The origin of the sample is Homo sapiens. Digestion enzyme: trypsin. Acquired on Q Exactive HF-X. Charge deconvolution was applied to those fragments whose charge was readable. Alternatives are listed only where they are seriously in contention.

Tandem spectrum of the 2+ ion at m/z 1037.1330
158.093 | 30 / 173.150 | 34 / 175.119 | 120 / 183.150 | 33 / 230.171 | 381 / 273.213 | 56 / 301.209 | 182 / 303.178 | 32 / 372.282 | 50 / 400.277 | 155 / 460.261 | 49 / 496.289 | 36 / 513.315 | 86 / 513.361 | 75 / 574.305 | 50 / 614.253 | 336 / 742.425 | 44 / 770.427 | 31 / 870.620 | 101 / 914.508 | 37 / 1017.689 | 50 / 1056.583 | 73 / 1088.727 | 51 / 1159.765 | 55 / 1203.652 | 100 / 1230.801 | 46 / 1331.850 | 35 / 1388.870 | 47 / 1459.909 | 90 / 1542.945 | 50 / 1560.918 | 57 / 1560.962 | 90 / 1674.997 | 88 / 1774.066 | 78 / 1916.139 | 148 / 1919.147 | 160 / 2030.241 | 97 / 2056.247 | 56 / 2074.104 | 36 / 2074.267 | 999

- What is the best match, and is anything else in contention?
  [TMT6plex]-AVLK[TMT6plex]FAAATGATPIAGR (confidence 99%)

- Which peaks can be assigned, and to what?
  158.093 → y1-NH3
175.119 → y1
230.171 → tag ion
273.213 → a1
301.209 → b1
303.178 → y3
372.282 → a2
400.277 → b2
496.289 → y5-NH3
513.315 → y5
513.361 → b3
742.425 → y8
870.620 → b4
914.508 → y10
1017.689 → b5
1056.583 → y12
1088.727 → b6
1159.765 → b7
1203.652 → y13
1230.801 → b8
1331.850 → b9
1388.870 → b10
1459.909 → b11
1542.945 → b12-H2O
1560.918 → y14
1560.962 → b12

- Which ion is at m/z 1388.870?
  Peak m/z 1388.870 -> b10: the first 10 residues (AVLKFAAATG), charge 1+.

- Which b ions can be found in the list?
  b1, b2, b3, b4, b5, b6, b7, b8, b9, b10, b11 and b12.

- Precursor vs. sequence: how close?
  The expected m/z is 1037.1329, making the error +0.1 ppm.